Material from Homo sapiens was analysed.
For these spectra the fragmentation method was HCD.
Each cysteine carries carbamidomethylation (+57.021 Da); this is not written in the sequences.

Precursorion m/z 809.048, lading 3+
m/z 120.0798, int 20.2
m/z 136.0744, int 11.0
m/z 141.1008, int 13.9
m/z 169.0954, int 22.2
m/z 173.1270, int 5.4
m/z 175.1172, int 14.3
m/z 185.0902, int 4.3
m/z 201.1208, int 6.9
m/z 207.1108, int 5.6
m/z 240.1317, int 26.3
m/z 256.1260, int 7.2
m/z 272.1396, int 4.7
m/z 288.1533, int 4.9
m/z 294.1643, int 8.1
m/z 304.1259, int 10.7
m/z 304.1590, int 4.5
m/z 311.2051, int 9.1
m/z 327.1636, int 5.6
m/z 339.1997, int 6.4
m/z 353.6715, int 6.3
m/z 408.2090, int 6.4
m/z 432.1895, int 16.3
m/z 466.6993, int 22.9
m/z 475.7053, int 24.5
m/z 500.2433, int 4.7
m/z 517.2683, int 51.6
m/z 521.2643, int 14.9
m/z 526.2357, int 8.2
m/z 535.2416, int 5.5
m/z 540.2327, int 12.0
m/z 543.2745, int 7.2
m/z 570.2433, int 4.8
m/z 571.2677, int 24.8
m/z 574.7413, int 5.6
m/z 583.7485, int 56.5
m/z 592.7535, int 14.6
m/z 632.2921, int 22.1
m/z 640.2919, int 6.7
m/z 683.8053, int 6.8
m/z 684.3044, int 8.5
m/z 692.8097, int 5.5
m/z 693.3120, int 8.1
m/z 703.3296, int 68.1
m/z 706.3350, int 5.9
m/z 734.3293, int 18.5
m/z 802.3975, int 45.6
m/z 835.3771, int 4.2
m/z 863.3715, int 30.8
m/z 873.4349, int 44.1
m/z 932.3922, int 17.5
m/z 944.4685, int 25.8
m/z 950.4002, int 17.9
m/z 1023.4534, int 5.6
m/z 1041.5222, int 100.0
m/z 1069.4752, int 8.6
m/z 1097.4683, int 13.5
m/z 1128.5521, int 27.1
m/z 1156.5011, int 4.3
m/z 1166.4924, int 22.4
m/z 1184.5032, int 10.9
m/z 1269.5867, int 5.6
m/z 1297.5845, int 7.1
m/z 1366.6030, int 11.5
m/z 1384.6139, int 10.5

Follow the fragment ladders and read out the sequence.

Precursor m/z 809.048, charge 3+, neutral mass 2424.122 Da.

Starting from water plus a proton (19.018), the y series reads from the C-terminus:
y1 175.1172: +156.0994 = R
y2 304.1590: +129.0418 = E
y4 517.2683: +213.1093 = possibly G + R, or N + V
y5 632.2921: +115.0238 = D
y6 703.3296: +71.0375 = A
y7 802.3975: +99.0679 = V
y8 873.4349: +71.0374 = A
y9 944.4685: +71.0336 = A
y10 1041.5222: +97.0537 = P
y11 1128.5521: +87.0299 = S
Beyond the last y ion, up to the whole peptide (MH+): 1296.58 = a gap of unknown composition

Reading from the N-terminal end, the b series starts at a proton (1.007):
b2 294.1643: +293.1570 = possibly H + R
b3 408.2090: +114.0447 = N
b4 571.2677: +163.0587 = Y
b5 734.3293: +163.0616 = Y
b6 863.3715: +129.0422 = E
b7 950.4002: +87.0287 = S
b8 1097.4683: +147.0681 = F
b9 1184.5032: +87.0349 = S
b10 1297.5845: +113.0813 = L/I
b11 1384.6139: +87.0294 = S

From these steps alone: [gap 293.1570]NYYESFSLSPAAVAD[gap 213.1093]ER. L stands for leucine or isoleucine, which have the same mass.

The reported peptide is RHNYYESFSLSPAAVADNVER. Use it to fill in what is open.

293.1570 Da is RH, whose residues add up to 293.160.
213.1093 Da is NV, whose residues add up to 213.111.
The peptide's calculated mass is 2424.146 Da.

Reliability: 0.99
Assignments: y1 175.1172 | y2 304.1590 | y4 517.2683 | y5 632.2921 | y6 703.3296 | y7 802.3975 | y8 873.4349 | y9 944.4685 | y10 1041.5222 | y10++ 521.2643 | y11 1128.5521 | b2 294.1643 | b3 408.2090 | b4 571.2677 | b5 734.3293 | b6 863.3715 | b6++ 432.1895 | b7 950.4002 | b7++ 475.7053 | b8 1097.4683 | b9 1184.5032 | b9++ 592.7535 | b10 1297.5845 | b11 1384.6139 | b11++ 692.8097 | y4-NH3 500.2433 | b7-H2O 932.3922 | b7-H2O++ 466.6993 | b8-H2O++ 540.2327 | b9-H2O 1166.4924 | b9-H2O++ 583.7485 | b10-H2O++ 640.2919 | b11-H2O 1366.6030 | b11-H2O++ 683.8053 | b11-NH3++ 684.3044 | a4 543.2745 | a5 706.3350 | a6 835.3771 | a8 1069.4752 | a9 1156.5011 | a10 1269.5867 | internal PA-CO 141.1008 | internal PA 169.0954 | internal SL-CO 173.1270 | internal SP 185.0902 | internal SL 201.1208 | internal PAA 240.1317 | internal SPA 256.1260 | internal SLS 288.1533 | internal SPAA 327.1636 | internal PAAV 339.1997 | imm. F 120.0798 | imm. Y 136.0744 | b11++ isotope 693.3120